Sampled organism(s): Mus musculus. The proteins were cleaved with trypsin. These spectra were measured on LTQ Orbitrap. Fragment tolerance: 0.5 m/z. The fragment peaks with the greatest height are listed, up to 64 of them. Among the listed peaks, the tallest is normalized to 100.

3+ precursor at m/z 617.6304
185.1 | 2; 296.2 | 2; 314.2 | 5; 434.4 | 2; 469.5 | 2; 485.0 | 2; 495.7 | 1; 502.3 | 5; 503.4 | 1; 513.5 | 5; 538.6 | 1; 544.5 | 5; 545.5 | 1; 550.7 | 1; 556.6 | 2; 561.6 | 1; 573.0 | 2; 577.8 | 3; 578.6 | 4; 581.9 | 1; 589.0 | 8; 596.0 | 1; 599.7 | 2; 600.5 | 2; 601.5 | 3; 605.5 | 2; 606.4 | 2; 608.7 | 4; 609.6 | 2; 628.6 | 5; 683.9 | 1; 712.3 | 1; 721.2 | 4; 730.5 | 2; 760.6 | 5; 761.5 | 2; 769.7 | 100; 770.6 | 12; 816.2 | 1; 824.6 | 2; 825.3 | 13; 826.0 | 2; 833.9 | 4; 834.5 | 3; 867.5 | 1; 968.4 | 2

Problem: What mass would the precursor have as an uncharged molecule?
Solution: 1849.869 Da, where the mass equals 3 times (m/z − 1.00728).

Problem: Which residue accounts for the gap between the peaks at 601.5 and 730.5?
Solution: Difference 129.0, in line with glutamate (E) (residue mass 129.0).

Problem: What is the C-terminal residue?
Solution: Arginine, i.e. R.

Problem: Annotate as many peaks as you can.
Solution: y4 = 502.3; y5 = 601.5; y6 = 730.5; y9²⁺ = 577.8; y10²⁺ = 628.6; y12²⁺ = 721.2; y13²⁺ = 769.7; y13³⁺ = 513.5; y14²⁺ = 833.9; y15³⁺ = 589.0; b3 = 314.2; y13-H2O²⁺ = 760.6; b3-H2O = 296.2; y14-H2O²⁺ or y14-NH3²⁺ = 825.3; y4 isotope = 503.4

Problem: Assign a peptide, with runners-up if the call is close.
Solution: SPEPGQTWTHEVFSSR[+6.0201] (very high)

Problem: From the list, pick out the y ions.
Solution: y4, y5, y6, y9, y10, y12, y13, y14 and y15.